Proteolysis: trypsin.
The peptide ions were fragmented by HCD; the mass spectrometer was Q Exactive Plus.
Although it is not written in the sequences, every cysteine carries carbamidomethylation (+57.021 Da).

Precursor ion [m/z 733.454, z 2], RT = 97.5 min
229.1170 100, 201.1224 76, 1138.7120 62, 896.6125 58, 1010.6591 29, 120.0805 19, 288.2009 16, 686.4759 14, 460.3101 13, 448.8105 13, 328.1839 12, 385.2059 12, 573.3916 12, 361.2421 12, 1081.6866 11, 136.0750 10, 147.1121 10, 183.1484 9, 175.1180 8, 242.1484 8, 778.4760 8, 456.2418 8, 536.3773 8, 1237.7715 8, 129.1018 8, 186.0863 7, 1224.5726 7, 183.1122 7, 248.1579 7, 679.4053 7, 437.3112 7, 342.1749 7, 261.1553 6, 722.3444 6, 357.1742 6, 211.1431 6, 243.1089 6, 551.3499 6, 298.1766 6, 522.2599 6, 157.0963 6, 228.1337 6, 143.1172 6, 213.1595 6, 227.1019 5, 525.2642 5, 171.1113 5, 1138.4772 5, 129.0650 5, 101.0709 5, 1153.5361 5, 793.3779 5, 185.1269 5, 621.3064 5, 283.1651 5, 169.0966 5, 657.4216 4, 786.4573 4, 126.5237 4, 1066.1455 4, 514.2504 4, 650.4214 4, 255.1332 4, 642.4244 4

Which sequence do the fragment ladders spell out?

Neutral precursor mass: 1464.893 Da, from m/z 733.454 at charge 2+.

y fragments, read from the C-terminus, starting with one water and one proton (19.018):
y1 147.1121: +128.0943 = K
y2 248.1579: +101.0458 = T
y3 361.2421: +113.0842 = L/I
y4 460.3101: +99.0680 = V
y5 573.3916: +113.0815 = L/I
y6 686.4759: +113.0843 = L/I
y8 896.6125: +210.1366 = a gap consistent with L/I + P
y9 1010.6591: +114.0466 = N
y10 1081.6866: +71.0275 = A
y11 1138.7120: +57.0254 = G
y12 1237.7715: +99.0595 = V
Difference between MH+ and the last y ion: 228.13 = a gap consistent with D + L/I, or E + V

b series, reading in from the N-terminus, initial value a proton (1.007):
b2 229.1170: +228.1097 = a gap consistent with D + L/I, or E + V, or M + P
b3 328.1839: +99.0669 = V
b4 385.2059: +57.0220 = G
b5 456.2418: +71.0359 = A

So far the sequence reads <228.1097>VGAN<210.1366>LLVLTK, with masses in place of the unread parts. L is written for L/I.

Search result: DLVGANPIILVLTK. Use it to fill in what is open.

DL weighs 228.111, for the gap of 228.1097.
PI weighs 210.137, for the gap of 210.1366.
Peptide mass: 1464.892 Da (calculated).

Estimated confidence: near certain, 99%
Ions assigned:
229.1170	b2
201.1224	a2
1138.7120	y11
896.6125	y8
1010.6591	y9
686.4759	y6
460.3101	y4
448.8105	y8++
328.1839	b3
385.2059	b4
573.3916	y5
361.2421	y3
1081.6866	y10
147.1121	y1
183.1484	internal PI-CO
456.2418	b5
536.3773	internal PIILV
1237.7715	y12
129.1018	y1-H2O
186.0863	internal AN
248.1579	y2
437.3112	internal PIIL
342.1749	internal VGAN
211.1431	internal PI
243.1089	internal GAN
157.0963	internal VG
228.1337	internal VGA
213.1595	internal LV
129.0650	internal GA
101.0709	internal GA-CO